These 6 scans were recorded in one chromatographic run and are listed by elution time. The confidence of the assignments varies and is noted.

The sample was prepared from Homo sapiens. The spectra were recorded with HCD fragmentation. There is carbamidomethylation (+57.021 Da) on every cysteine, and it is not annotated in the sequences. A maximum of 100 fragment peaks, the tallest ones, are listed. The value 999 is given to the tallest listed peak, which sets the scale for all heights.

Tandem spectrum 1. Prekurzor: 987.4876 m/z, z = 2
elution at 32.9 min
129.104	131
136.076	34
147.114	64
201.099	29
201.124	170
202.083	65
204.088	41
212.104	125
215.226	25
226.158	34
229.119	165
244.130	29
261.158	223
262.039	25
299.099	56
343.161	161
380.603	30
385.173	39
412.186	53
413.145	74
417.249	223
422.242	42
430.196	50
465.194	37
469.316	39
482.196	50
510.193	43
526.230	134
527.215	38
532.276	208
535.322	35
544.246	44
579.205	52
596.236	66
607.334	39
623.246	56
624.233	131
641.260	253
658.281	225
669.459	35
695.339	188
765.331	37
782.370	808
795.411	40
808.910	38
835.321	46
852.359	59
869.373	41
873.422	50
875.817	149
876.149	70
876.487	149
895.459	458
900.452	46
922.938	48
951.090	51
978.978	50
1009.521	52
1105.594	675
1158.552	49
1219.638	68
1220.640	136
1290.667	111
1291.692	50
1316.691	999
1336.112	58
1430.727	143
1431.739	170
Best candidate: DLNSNNPNPIISYDGVNK (prob. 99%)
Measured neutral mass: 1972.961 Da
Peak assignments: 129.104 = y1-H2O, 136.076 = imm(Y), 147.114 = y1, 201.124 = a2, 202.083 = int NS, 212.104 = int NP, 229.119 = b2, 244.130 = y2-NH3, 261.158 = y2, 343.161 = b3, 412.186 = b4-H2O, 417.249 = y4, 422.242 = int PNPI, 430.196 = b4, 526.230 = b5-H2O, 527.215 = b5-NH3, 532.276 = y5, 535.322 = int PNPII, 544.246 = b5, 641.260 = b6-NH3, 658.281 = b6, 695.339 = y6, 782.370 = y7, 852.359 = b8-NH3, 869.373 = b8, 873.422 = y16(2+), 895.459 = y8, 978.978 = parent-NH3(2+), 1105.594 = y10, 1219.638 = y11, 1316.691 = y12, 1430.727 = y13, 1431.739 = y13 13C

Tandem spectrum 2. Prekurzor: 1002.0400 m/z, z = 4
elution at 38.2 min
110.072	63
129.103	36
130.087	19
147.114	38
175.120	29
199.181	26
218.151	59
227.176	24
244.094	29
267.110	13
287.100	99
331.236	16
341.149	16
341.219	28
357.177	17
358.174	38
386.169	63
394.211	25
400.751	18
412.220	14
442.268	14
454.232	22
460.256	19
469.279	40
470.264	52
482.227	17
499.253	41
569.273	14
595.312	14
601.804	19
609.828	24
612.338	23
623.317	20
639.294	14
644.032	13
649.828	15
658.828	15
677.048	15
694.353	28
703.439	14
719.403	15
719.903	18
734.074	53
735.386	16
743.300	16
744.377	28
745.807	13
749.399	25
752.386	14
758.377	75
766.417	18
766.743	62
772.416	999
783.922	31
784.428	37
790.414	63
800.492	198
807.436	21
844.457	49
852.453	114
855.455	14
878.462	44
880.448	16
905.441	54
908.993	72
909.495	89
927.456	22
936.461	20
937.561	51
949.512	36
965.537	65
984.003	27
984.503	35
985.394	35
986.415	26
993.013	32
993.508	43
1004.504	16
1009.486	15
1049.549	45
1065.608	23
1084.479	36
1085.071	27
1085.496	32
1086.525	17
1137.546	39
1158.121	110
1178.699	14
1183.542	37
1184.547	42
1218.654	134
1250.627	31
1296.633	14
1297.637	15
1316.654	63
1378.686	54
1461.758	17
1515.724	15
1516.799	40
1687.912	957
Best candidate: TMKM[Oxidation]LVSGAGDIKLTKDGNVLLHEMQIQHPTASLIAK (prob. 60%) or TM[Oxidation]KMLVSGAGDIKLTKDGNVLLHEMQIQHPTASLIAK (prob. 30%)
The site of the modification is ambiguous.
Measured neutral mass: 4004.131 Da
Peak assignments (first sequence): 110.072 = imm(H), 129.103 = y1-H2O, 130.087 = y1-NH3, 147.114 = y1, 218.151 = y2, 244.094 = int AGD, 287.100 = int DGN, 331.236 = y3, 357.177 = int AGDI, 386.169 = int DGNV, 400.751 = y8(2+), 469.279 = y9(2+), 470.264 = int PTASL, 601.804 = b12-H2O(2+), 644.032 = y17(3+), 677.048 = y18(3+), 703.439 = y7, 719.403 = y13(2+), 719.903 = y13(2+) 13C, 734.074 = y20(3+), 772.416 = y21(3+), 783.922 = y14(2+), 784.428 = y14(2+) 13C, 800.492 = y8, 852.453 = y15(2+), 908.993 = y16(2+), 909.495 = y16(2+) 13C, 937.561 = y9, 965.537 = y17(2+), 1065.608 = y10, 1158.121 = y21(2+), 1178.699 = y11

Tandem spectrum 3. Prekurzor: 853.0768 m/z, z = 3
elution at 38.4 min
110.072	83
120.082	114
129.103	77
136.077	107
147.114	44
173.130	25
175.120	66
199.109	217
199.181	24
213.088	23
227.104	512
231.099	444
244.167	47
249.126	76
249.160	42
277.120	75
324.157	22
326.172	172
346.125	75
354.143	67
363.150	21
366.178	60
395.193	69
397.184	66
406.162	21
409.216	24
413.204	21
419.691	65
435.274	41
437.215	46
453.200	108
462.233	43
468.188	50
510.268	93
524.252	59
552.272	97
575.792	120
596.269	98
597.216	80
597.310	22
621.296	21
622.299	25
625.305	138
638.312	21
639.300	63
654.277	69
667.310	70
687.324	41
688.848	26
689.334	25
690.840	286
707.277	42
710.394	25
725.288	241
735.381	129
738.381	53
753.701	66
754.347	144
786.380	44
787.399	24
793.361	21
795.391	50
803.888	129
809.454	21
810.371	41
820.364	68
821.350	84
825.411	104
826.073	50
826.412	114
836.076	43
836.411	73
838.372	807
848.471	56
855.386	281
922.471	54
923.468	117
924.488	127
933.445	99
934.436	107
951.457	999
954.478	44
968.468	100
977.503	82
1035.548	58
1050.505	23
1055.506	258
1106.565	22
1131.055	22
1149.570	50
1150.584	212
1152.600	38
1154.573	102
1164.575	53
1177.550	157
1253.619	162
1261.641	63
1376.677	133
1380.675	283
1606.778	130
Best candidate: TDHNEQLIPEPEVSITSAHIDPD (prob. 99%)
Measured neutral mass: 2556.209 Da
Peak assignments: 110.072 = imm(H), 199.109 = int PE-CO, 213.088 = y2-H2O, 227.104 = int PE, 231.099 = y2, 324.157 = int PEP, 326.172 = int PEV, 346.125 = y3, 354.143 = b3, 363.150 = b6(2+), 366.178 = int HID, 397.184 = int TSAH, 413.204 = int PEVS, 419.691 = b7(2+), 437.215 = int AHID, 453.200 = int PEPE, 468.188 = b4, 552.272 = int PEPEV, 596.269 = y5, 639.300 = int PEPEVS, 667.310 = y6, 690.840 = y13(2+), 707.277 = b6-H2O, 725.288 = b6, 754.347 = y7, 786.380 = b14-H2O(2+), 795.391 = b14(2+), 803.888 = y15(2+), 820.364 = b7-H2O, 821.350 = b7-NH3, 838.372 = b7, 855.386 = y8, 923.468 = a8, 933.445 = b8-H2O, 934.436 = b8-NH3, 951.457 = b8, 968.468 = y9, 1055.506 = y10, 1106.565 = b20(2+), 1154.573 = y11, 1177.550 = b10, 1380.675 = y13, 1606.778 = y15

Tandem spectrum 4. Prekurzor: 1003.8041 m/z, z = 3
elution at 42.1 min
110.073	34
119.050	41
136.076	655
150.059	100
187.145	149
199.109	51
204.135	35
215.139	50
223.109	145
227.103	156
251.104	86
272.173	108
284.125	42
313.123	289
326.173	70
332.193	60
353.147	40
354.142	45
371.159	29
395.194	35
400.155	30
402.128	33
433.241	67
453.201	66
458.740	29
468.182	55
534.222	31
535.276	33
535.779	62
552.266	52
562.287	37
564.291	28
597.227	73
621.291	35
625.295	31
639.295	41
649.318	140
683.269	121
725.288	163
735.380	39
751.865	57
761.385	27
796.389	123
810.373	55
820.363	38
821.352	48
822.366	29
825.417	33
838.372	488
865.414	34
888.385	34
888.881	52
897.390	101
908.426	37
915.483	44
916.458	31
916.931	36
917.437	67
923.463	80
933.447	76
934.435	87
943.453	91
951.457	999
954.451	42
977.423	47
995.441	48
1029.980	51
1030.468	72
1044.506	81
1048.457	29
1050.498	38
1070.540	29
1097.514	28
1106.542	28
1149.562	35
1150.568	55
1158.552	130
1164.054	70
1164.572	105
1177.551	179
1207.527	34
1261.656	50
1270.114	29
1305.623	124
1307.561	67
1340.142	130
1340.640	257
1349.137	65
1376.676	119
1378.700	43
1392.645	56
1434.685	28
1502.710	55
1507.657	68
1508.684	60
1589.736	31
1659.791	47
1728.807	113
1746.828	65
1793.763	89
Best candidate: TDHNEQLIPEPEVSITSAHIDPDASYM (prob. 99%)
Measured neutral mass: 3008.390 Da
Peak assignments: 110.073 = imm(H), 136.076 = imm(Y), 150.059 = y1, 187.145 = int IT-CO, 199.109 = int PE-CO, 215.139 = int IT, 223.109 = int SY-CO, 227.103 = int PE, 251.104 = int SY, 284.125 = int PDA, 313.123 = y2, 326.173 = int PEV, 354.142 = b3, 371.159 = int PDAS, 400.155 = y3, 453.201 = int PEPE, 468.182 = b4, 534.222 = int PDASY, 552.266 = int PEPEV, 597.227 = b5, 683.269 = y6, 725.288 = b6, 751.865 = b13(2+), 810.373 = a7, 820.363 = b7-H2O, 821.352 = b7-NH3, 838.372 = b7, 916.931 = y17(2+), 917.437 = y17(2+) 13C, 923.463 = a8, 933.447 = b8-H2O, 934.435 = b8-NH3, 951.457 = b8, 1029.980 = y19(2+), 1048.457 = y9, 1106.542 = b20(2+), 1149.562 = a10, 1164.054 = b21(2+), 1177.551 = b10, 1270.114 = b23(2+), 1305.623 = b24(2+), 1307.561 = y12, 1340.142 = b25-H2O(2+), 1340.640 = b25-NH3(2+), 1349.137 = b25(2+), 1502.710 = b13, 1507.657 = y14, 1589.736 = b14

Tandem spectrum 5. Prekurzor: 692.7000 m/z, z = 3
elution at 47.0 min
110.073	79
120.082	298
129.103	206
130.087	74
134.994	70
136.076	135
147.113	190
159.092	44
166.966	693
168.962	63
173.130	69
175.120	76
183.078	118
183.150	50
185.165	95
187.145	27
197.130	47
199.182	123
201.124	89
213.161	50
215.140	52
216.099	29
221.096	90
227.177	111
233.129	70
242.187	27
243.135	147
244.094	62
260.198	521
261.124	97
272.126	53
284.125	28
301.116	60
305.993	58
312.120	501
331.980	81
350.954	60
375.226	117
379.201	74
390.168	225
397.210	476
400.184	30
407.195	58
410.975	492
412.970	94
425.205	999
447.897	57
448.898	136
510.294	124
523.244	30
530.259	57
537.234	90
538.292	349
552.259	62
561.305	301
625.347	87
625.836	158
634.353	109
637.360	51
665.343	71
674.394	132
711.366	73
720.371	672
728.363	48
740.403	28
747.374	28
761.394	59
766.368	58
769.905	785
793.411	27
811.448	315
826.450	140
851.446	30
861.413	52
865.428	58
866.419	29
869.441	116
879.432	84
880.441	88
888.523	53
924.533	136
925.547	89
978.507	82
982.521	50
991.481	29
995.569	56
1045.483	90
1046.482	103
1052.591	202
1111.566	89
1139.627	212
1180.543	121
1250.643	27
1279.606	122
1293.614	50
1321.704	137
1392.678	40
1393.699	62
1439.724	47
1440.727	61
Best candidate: [Gln->pyro-Glu]-QAELIVGDQSGAIHIWDLK (prob. 99%)
Measured neutral mass: 2075.078 Da
Peak assignments: 110.073 = imm(H), 129.103 = y1-H2O, 130.087 = y1-NH3, 147.113 = y1, 159.092 = imm(W), 183.078 = b2, 185.165 = int IV-CO, 199.182 = int LI-CO, 213.161 = int IV, 215.140 = int EL-CO, 216.099 = int QS, 227.177 = int LI, 242.187 = y2-H2O, 243.135 = int EL, 244.094 = int DQ, 260.198 = y2, 272.126 = int VGD, 284.125 = a3, 301.116 = int GDQ, 312.120 = b3, 375.226 = y3, 397.210 = a4, 400.184 = int VGDQ, 407.195 = b4-H2O, 425.205 = b4, 510.294 = a5, 538.292 = b5, 552.259 = int HIWD, 561.305 = y4, 625.347 = y11-H2O(2+), 625.836 = y11-NH3(2+), 634.353 = y11(2+), 637.360 = b6, 674.394 = y5, 711.366 = y13-H2O(2+), 720.371 = y13(2+), 761.394 = y14-NH3(2+), 769.905 = y14(2+), 811.448 = y6, 826.450 = y15(2+), 851.446 = b16(2+), 924.533 = y7, 995.569 = y8, 1052.591 = y9, 1139.627 = y10, 1250.643 = y11-NH3, 1439.724 = y13, 1440.727 = y13 13C

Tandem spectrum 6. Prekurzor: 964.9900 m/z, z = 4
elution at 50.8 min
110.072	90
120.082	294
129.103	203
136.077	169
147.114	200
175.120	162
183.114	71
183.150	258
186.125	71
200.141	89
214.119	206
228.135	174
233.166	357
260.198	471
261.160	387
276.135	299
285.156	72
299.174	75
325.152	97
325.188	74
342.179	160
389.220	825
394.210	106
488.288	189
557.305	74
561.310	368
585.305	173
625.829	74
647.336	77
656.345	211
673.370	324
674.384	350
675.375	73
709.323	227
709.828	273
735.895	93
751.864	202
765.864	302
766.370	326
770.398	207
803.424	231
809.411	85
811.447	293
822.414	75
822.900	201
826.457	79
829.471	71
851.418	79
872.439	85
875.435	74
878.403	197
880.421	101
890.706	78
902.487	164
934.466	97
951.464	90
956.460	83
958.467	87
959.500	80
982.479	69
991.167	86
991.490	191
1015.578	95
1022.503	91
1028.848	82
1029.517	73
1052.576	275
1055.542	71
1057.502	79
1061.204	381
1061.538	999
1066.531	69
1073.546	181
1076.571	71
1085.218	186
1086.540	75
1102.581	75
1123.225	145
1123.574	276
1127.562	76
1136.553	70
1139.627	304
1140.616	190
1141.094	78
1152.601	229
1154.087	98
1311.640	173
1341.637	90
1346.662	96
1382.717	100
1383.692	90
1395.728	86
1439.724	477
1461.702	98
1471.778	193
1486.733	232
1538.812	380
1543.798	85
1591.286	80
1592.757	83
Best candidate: FQVNAPINCVCLHPNQAELIVGDQSGAIHIWDLK (prob. 85%)
Measured neutral mass: 3855.931 Da
Peak assignments: 110.072 = imm(H), 120.082 = imm(F), 129.103 = y1-H2O, 147.114 = y1, 260.198 = y2, 276.135 = b2, 285.156 = int VNA, 325.188 = int PIN, 342.179 = int QVN, 561.310 = y4, 625.829 = y11-NH3(2+), 674.384 = y5, 811.447 = y6, 826.457 = y15(2+), 982.479 = b17(2+), 1052.576 = y9, 1123.574 = y30(3+), 1139.627 = y10, 1152.601 = y21(2+), 1382.717 = y12, 1439.724 = y13, 1538.812 = y14